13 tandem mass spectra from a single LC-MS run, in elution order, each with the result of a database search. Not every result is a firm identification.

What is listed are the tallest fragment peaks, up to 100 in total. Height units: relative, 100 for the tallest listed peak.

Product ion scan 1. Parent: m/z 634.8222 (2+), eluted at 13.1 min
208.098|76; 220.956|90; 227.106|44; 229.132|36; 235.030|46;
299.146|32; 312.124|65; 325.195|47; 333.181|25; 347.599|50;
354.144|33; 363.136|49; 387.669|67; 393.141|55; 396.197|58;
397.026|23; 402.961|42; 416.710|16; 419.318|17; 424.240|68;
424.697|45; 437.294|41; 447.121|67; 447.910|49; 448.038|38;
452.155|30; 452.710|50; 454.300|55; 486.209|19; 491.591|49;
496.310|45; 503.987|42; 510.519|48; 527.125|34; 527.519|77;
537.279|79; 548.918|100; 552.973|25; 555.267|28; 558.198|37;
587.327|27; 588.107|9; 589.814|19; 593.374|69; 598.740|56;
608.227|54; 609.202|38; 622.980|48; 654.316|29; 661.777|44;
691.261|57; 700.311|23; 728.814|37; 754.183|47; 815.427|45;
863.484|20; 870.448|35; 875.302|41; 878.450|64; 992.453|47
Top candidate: no peptide assigned
Precursor neutral mass: 1267.630 Da

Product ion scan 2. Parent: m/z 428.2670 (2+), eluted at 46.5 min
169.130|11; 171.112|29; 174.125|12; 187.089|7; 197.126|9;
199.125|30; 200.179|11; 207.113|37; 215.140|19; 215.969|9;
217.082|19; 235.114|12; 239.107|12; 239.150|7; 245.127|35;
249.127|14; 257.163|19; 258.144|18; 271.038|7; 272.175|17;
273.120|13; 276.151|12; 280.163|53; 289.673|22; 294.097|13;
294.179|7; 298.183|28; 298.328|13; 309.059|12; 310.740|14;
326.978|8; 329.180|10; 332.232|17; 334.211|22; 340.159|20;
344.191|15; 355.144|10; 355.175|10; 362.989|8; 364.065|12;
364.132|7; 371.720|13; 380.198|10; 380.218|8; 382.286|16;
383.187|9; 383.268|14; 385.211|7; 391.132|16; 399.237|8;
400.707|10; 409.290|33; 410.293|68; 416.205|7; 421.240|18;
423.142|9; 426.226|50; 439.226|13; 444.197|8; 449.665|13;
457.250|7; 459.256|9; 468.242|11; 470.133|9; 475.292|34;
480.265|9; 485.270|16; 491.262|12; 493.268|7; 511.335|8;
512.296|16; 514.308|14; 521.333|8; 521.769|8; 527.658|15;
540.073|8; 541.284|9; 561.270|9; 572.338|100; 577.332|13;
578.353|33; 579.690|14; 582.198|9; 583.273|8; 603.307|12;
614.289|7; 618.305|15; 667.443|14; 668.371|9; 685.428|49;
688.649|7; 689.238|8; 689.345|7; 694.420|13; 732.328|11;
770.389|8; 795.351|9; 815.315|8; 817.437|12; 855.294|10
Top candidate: GILPSLQK
Confidence in the match: 40%
Precursor neutral mass: 854.519 Da
Peaks accounted for:
171.112	b2
257.163	y2-H2O
258.144	y2-NH3
334.211	y6-H2O(2+)
475.292	y4
572.338	y5
685.428	y6

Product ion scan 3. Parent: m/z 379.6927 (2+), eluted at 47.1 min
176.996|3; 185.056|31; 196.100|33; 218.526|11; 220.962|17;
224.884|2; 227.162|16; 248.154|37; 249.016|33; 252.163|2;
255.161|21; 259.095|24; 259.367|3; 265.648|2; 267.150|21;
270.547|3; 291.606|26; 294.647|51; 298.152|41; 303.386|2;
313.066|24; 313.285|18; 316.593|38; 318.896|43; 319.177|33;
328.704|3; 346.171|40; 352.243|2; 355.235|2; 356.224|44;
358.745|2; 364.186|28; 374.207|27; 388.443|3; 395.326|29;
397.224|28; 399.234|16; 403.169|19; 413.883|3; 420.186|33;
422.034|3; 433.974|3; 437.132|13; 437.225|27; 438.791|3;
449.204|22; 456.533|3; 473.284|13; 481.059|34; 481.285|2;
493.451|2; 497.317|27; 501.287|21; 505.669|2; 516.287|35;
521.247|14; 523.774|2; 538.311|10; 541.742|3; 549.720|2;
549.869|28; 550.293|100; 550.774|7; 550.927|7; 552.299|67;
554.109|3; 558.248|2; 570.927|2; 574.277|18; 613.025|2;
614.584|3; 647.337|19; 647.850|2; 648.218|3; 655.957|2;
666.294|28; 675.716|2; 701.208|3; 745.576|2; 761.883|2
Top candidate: unknown
Precursor neutral mass: 757.371 Da

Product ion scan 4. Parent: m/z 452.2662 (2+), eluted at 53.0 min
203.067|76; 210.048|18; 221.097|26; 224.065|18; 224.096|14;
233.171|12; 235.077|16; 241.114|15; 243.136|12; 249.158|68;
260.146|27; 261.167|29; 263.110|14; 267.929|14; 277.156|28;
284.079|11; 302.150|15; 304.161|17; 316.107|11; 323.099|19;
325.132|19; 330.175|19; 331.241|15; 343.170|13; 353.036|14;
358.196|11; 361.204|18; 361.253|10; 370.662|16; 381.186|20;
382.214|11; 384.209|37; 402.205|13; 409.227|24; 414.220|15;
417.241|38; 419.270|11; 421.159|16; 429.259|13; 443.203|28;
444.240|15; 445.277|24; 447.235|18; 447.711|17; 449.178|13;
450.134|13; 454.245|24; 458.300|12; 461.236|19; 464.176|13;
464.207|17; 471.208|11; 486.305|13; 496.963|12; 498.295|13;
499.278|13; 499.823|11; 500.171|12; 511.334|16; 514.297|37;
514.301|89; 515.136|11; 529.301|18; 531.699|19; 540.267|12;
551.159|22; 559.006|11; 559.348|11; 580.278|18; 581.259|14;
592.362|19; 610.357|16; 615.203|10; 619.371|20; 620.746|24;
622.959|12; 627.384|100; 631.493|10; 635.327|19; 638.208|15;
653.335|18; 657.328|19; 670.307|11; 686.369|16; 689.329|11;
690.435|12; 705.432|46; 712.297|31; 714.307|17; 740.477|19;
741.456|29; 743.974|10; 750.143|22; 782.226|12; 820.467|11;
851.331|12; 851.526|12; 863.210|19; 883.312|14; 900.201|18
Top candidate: no reliable match
Precursor neutral mass: 902.518 Da

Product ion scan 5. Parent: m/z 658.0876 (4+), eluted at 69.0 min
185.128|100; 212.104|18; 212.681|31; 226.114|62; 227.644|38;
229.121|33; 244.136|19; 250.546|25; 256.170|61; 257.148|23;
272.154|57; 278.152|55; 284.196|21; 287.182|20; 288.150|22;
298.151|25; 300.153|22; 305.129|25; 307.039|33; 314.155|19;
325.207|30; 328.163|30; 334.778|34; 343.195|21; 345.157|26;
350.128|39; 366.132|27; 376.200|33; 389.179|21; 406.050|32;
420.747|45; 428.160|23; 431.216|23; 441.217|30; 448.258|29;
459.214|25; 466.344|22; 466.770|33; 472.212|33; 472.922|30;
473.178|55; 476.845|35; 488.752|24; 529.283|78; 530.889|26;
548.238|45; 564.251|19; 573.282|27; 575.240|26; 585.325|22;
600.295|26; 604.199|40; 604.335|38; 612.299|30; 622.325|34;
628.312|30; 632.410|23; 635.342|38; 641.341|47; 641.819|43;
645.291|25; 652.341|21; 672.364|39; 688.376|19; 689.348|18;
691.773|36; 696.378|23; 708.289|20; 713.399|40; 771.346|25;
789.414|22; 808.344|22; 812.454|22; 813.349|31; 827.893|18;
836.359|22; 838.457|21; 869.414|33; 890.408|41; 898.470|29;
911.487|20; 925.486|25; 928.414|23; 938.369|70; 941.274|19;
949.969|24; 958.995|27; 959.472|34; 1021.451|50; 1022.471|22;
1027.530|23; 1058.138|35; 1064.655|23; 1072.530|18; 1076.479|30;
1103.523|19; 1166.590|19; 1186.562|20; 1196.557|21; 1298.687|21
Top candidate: ALVDKWPDFNTVVVRPQEQEMK
Confidence in the match: 70%
Precursor neutral mass: 2628.321 Da
Peaks accounted for:
185.128	b2
278.152	y2
284.196	b3
389.179	y3-H2O
622.325	y10(2+)
696.378	b6-NH3
713.399	b6
925.486	b8
949.969	y16-H2O(2+)
958.995	y16(2+)
1072.530	b9

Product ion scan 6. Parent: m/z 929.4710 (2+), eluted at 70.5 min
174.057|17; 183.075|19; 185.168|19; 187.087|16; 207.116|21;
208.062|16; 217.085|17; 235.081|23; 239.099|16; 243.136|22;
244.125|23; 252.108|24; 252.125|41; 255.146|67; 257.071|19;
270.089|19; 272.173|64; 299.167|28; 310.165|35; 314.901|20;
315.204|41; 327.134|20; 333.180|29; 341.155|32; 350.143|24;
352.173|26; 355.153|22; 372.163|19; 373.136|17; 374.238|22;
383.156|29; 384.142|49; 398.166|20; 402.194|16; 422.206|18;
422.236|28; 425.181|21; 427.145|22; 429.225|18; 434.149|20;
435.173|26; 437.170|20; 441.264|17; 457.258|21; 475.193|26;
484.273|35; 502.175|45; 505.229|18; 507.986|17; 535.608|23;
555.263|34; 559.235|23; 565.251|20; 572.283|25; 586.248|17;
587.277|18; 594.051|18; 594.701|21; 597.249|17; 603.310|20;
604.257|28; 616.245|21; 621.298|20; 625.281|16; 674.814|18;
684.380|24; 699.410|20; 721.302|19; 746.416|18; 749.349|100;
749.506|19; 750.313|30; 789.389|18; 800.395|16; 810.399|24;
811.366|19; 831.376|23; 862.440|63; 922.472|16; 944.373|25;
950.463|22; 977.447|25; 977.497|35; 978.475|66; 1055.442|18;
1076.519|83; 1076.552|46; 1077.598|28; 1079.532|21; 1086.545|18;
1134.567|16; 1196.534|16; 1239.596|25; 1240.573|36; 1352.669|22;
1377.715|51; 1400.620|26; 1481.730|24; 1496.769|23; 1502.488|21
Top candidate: no peptide assigned
Precursor neutral mass: 1856.927 Da

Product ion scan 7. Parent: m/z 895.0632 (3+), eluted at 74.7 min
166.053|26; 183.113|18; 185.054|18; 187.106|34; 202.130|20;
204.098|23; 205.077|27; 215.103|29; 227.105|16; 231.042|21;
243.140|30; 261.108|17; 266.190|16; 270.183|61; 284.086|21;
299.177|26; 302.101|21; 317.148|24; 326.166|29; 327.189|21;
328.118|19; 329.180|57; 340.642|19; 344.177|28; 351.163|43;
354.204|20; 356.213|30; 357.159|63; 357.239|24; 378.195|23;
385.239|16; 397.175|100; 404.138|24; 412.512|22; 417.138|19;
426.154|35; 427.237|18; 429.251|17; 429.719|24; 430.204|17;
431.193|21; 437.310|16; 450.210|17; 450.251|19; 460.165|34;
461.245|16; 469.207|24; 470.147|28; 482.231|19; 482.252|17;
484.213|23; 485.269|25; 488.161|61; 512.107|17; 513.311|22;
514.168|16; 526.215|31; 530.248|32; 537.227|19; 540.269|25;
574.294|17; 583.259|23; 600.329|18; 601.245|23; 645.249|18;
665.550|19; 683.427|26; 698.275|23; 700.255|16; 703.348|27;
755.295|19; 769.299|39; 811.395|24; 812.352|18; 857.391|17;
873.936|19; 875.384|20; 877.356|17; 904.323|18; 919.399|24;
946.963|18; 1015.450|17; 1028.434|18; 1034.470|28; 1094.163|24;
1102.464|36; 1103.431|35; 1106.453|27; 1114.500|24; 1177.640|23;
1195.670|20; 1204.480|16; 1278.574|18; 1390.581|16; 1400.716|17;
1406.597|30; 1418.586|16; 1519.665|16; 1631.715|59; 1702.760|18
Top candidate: unassigned
Precursor neutral mass: 2682.168 Da

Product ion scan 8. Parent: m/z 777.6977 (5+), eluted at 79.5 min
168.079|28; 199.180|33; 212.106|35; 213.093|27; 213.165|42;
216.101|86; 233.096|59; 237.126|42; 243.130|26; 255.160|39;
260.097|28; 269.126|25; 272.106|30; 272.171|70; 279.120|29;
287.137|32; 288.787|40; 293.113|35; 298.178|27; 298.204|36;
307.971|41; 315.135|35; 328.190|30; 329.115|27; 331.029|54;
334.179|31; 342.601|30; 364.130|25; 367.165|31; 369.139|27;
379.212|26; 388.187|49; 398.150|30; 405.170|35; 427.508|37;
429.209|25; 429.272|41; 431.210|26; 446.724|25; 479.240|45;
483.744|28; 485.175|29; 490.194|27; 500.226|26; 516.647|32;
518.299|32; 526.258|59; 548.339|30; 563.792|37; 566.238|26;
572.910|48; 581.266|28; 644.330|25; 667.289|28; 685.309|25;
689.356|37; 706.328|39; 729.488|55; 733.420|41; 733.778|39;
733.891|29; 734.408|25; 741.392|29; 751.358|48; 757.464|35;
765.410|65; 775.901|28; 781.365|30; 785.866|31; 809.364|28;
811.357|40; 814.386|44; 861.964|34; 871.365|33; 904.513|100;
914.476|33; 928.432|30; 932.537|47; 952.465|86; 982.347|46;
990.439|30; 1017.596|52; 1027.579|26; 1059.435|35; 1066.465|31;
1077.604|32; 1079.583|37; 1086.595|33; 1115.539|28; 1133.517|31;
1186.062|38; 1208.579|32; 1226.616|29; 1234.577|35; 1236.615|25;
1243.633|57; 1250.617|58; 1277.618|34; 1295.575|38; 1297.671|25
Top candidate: not identified
Precursor neutral mass: 3883.452 Da

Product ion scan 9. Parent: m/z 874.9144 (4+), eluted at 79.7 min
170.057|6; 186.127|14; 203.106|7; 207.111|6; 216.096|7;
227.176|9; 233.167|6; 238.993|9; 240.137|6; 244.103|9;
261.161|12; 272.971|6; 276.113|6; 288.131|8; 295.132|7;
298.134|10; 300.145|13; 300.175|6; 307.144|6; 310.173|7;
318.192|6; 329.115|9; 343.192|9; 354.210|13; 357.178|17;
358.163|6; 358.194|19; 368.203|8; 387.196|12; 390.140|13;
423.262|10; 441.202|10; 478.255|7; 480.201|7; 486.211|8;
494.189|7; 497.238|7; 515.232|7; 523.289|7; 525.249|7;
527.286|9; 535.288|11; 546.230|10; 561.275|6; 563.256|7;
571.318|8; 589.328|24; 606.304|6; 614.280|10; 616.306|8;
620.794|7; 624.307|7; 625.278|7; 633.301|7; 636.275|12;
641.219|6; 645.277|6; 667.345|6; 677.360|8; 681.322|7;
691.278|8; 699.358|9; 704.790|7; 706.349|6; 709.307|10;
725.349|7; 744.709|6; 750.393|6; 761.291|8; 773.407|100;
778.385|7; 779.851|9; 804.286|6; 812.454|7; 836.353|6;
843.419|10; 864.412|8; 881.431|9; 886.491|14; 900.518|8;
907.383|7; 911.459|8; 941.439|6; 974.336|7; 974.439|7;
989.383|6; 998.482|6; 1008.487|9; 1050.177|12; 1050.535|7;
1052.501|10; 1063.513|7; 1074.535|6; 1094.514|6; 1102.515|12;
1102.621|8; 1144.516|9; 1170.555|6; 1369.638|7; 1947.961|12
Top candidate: none found
Precursor neutral mass: 3495.628 Da

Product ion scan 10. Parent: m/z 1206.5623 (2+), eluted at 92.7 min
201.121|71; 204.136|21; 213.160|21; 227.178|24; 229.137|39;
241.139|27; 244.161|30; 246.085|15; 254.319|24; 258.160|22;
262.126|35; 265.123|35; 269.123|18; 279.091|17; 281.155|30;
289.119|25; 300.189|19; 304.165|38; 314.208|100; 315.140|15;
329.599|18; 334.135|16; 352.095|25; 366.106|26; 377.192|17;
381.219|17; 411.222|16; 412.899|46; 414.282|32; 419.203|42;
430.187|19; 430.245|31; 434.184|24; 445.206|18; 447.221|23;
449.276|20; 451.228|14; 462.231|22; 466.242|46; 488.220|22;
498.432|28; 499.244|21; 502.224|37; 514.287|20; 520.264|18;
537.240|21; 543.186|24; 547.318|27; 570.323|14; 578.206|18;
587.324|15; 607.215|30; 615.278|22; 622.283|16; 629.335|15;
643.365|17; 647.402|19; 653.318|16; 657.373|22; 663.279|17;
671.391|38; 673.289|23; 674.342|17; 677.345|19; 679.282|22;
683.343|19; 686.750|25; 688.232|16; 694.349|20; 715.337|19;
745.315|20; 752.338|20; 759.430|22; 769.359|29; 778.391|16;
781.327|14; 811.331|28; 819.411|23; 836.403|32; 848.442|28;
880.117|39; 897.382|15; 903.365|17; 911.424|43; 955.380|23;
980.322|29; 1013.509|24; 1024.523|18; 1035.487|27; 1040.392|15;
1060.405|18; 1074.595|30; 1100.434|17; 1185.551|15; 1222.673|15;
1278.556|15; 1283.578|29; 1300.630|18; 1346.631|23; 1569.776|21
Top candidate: no confident match
Precursor neutral mass: 2411.110 Da

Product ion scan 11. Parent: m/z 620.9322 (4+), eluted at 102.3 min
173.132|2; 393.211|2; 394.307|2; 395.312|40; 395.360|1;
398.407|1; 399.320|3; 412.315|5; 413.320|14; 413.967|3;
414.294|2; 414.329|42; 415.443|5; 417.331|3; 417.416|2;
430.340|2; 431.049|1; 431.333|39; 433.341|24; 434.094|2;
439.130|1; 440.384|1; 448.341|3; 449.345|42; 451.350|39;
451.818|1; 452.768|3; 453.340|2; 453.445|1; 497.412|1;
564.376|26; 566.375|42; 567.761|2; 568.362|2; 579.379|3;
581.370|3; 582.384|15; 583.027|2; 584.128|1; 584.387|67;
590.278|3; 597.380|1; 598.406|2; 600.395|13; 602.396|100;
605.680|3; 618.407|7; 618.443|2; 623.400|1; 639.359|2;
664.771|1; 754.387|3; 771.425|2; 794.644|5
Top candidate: no peptide assigned
Precursor neutral mass: 2479.700 Da

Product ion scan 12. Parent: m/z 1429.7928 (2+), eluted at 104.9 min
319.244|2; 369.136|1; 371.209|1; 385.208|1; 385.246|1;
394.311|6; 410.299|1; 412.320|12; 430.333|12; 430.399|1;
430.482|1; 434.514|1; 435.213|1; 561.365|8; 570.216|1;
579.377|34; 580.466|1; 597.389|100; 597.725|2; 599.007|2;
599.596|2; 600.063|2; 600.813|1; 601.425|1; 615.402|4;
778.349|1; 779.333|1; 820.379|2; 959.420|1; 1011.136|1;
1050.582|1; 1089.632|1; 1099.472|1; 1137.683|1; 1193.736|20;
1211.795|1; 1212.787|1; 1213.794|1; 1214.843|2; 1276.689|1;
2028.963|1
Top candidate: none found
Precursor neutral mass: 2857.571 Da

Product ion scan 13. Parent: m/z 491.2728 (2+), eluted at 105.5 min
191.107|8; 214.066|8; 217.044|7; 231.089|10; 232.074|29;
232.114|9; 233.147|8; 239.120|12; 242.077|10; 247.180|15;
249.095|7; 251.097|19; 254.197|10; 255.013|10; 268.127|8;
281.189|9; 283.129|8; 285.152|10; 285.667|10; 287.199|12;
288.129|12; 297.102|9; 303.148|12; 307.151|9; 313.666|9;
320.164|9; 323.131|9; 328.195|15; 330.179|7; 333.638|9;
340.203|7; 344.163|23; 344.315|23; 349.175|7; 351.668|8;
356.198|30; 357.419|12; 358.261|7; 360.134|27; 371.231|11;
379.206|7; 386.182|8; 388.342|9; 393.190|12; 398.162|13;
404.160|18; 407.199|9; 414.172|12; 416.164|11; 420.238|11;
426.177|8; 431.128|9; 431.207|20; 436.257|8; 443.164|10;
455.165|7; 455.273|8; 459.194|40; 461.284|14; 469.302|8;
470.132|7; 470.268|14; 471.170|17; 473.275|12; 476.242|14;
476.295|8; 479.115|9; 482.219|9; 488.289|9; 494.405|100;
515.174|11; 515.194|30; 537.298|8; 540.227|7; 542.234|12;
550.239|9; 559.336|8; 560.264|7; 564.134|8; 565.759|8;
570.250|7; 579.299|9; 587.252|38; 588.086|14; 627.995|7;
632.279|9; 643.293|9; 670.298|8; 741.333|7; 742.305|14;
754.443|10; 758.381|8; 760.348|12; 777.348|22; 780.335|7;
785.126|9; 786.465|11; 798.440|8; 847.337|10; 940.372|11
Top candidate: unassigned
Precursor neutral mass: 980.531 Da

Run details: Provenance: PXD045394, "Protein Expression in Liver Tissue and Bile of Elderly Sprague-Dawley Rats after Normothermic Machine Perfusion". Biological source: Rattus norvegicus. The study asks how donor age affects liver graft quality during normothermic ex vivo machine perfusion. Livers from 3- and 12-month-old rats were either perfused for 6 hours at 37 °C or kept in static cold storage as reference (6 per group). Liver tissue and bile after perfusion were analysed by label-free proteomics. Liver tissue homogenized and lyophilized; bile after 6 h perfusion; FASP digestion and desalting; nanoHPLC (UltiMate 3000) coupled to ESI-QTOF Impact II; ProteinScape label-free quantification, emPAI for bile. Sample conditions: strain: Sprague-Dawley; material: liver tissue. The digestion used trypsin. For these measurements the instrument was impact II.